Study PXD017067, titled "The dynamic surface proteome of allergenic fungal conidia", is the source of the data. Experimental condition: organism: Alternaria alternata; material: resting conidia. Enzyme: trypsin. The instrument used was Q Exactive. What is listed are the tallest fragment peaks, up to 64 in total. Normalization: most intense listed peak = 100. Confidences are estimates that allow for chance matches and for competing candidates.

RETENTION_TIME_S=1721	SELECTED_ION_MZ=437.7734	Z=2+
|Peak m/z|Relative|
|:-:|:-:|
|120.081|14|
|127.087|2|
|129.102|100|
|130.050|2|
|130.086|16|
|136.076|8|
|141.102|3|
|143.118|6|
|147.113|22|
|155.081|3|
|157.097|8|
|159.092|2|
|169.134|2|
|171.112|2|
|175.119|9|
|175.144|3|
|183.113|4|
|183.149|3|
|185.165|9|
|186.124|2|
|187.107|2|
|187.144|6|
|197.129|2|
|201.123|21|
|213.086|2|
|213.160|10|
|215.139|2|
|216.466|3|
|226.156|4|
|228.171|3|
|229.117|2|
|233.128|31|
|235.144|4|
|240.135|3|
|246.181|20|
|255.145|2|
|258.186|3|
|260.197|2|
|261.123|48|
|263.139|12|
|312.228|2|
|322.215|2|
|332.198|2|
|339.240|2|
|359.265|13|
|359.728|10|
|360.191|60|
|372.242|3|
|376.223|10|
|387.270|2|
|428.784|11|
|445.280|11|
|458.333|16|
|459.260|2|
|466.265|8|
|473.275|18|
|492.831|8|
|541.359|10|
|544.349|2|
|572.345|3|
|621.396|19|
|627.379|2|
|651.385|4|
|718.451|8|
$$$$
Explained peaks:
129.10 → a2
360.19 → internal VPY
147.11 → y1
246.18 → y2
621.40 → y5
473.28 → internal PYVI
458.33 → y4
130.09 → y1-NH3
359.27 → y3
359.73 → y6(2+)
376.22 → internal YVI
157.10 → b2
718.45 → y6
136.08 → immonium Y
226.16 → a3
572.35 → internal PYVIV
228.17 → y2-H2O
459.26 → internal VPYV
312.23 → internal VIV
Rank 1: GVPYVIVK, 99%
Modifications: none
Calculated monoisotopic mass: 873.5324 Da
Error: -0.2 ppm
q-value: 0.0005
Peptide ends: one end was not made by the enzyme
Order not shown by the fragments: G1-V2